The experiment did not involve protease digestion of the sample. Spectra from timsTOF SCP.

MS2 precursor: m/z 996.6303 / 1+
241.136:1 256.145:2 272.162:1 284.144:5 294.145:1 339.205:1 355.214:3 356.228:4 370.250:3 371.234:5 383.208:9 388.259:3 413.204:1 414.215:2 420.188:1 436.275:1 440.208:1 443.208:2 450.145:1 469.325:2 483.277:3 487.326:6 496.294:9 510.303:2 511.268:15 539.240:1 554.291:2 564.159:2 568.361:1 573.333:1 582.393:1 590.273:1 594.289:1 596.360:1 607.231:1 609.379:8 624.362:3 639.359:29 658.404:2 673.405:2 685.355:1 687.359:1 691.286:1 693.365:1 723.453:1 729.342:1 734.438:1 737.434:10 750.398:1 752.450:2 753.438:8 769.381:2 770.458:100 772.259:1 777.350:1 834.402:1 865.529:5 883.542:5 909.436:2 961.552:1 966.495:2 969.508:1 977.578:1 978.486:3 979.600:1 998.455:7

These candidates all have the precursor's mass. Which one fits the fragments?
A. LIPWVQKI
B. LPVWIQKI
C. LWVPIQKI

A, which is LIPWVQKI. Ion matches (b and y): 9 for A, 6 for B and 6 for C.

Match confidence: near certain
Identified fragments: int PW-CO = 256.145 | int PW = 284.144 | int VQK = 356.228 | y3-H2O = 370.250 | int PWV = 383.208 | y3 = 388.259 | int WVQ = 414.215 | y4 = 487.326 | int IPWV = 496.294 | b4 = 510.303 | int PWVQ = 511.268 | b5 = 609.379 | int PWVQK = 639.359 | y5 = 673.405 | b6 = 737.434 | y6-NH3 = 753.438 | y6 = 770.458 | b7 = 865.529 | y7 = 883.542 | parent-NH3 = 979.600